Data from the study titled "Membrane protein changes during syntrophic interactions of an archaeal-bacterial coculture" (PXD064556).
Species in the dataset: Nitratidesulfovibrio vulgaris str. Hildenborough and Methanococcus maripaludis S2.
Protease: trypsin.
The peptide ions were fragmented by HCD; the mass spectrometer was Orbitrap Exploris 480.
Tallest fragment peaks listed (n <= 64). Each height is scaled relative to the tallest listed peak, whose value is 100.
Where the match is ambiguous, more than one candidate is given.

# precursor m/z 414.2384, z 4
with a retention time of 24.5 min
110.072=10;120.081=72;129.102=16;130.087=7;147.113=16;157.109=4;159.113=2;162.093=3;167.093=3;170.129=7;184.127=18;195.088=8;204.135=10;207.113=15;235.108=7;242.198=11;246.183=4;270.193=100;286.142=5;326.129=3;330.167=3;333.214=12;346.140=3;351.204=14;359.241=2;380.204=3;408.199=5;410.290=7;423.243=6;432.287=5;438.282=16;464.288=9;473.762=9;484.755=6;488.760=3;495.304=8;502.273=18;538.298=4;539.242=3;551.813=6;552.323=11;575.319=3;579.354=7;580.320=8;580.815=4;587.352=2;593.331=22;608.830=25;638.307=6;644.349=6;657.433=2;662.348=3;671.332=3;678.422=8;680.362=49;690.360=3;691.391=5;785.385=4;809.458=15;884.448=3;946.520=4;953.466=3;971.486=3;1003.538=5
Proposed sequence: RLPAGGVGHMVFVSVK (confidence 0.99)
Modified residues: none
Molecular formula: C75H124N22O18S
Explained intensity: 69%
Bond coverage: 14 of 15
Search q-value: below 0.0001
From protein: Large ribosomal subunit protein uL14 (rpl14, Q6LXE3)
Order not fixed by the main ion series: R1-L2
Labelled peaks:
m/z 110.072: imm H
m/z 120.081: imm F
m/z 129.102: y1-H2O
m/z 130.087: y1-NH3
m/z 147.113: y1
m/z 167.093: internal GH-CO
m/z 184.127: b3^2
m/z 195.088: internal GH
m/z 242.198: a2
m/z 246.183: y2
m/z 270.193: b2
m/z 326.129: internal GHM
m/z 333.214: y3
m/z 410.290: a4
m/z 423.243: b9^2
m/z 432.287: y4
m/z 438.282: b4
m/z 473.762: y8^2
m/z 488.760: b10^2
m/z 495.304: b5
m/z 502.273: y9^2
m/z 538.298: b11^2
m/z 551.813: y10^2
m/z 552.323: b6
m/z 579.354: y5
m/z 580.320: y11^2
m/z 608.830: y12^2
m/z 644.349: y13^2
m/z 678.422: y6
m/z 691.391: b8-NH3
m/z 809.458: y7
m/z 946.520: y8
m/z 1003.538: y9
Another precursor seems to contribute: FSEIFGK, charge 2, m/z 414.22; its peaks: y2 204.135, b2 235.108, y3 351.204, y4 464.288, y5 593.331, y6 680.362